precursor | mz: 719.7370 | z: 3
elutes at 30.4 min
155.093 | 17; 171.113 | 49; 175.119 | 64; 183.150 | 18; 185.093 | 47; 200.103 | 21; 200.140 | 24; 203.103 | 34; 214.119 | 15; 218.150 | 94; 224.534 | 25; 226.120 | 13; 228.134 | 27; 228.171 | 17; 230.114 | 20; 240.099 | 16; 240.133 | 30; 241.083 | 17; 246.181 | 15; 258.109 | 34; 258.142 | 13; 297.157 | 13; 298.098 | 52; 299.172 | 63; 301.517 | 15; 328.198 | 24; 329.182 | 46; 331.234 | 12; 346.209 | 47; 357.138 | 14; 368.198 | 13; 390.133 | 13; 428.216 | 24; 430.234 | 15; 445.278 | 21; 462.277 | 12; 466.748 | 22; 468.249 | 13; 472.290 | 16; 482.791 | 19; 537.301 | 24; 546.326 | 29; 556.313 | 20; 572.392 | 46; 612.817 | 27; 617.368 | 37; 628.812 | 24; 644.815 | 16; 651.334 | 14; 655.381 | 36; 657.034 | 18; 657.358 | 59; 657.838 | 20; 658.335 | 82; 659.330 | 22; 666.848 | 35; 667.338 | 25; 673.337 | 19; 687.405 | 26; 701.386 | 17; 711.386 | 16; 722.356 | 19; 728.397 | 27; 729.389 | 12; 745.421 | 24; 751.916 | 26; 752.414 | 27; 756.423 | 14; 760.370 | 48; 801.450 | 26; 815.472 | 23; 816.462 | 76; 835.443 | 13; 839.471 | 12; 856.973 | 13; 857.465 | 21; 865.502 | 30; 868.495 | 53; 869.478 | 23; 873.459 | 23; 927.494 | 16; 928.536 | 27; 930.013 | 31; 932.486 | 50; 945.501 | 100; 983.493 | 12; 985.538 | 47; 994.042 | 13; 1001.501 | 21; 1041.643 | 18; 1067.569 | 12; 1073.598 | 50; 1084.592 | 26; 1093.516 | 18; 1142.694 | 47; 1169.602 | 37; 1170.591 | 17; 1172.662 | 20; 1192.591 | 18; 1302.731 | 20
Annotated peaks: y2 +AK (218.150), y3 +Q (346.209), y4 +V (445.278), y5 +T (546.326), y6 +A (617.368), y7 +Q (745.421), y8 +A (816.462), y9 +E (945.501), y10 +K (1073.598), y10++ (537.301), y11 +V (1172.662), y13++ +TQ (701.386), y14++ +T (751.916), y15++ +V (801.450), y16++ +K (865.502), y17++ +E (930.013), y18++ +Q (994.042), b2 +AV (171.113), b3 +Q (299.172), b4 +E (428.216), b5 +K (556.313), b6 +V (655.381), b6++ (328.198), b7 +T (756.423), b8 +T (857.465), b9 +Q (985.538), b10 +V (1084.592), b16++ (856.973), y2-H2O (200.140), y3-NH3 (329.182), y7-NH3 (728.397), y9-H2O (927.494), b8-H2O (839.471), b10-NH3 (1067.569), internal TT-H2O (185.093), internal AQ (200.103), internal TT (203.103), internal VQ (228.134), internal KV (228.171), internal TQ (230.114), internal QE-H2O (240.099), internal QE (258.109), internal VTTQ (430.234), y14++ isotope (752.414)
Call: AVQEKVTTQVKEAQATVQAK
Est. probability: 0.99
Other contenders: nothing close
Mass error: +4.2 ppm; Bonds covered: 17 of 19

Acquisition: Origin (species): Streptomyces peucetius subsp. caesius. Protease used: trypsin. Data were collected with HCD fragmentation on Q Exactive HF.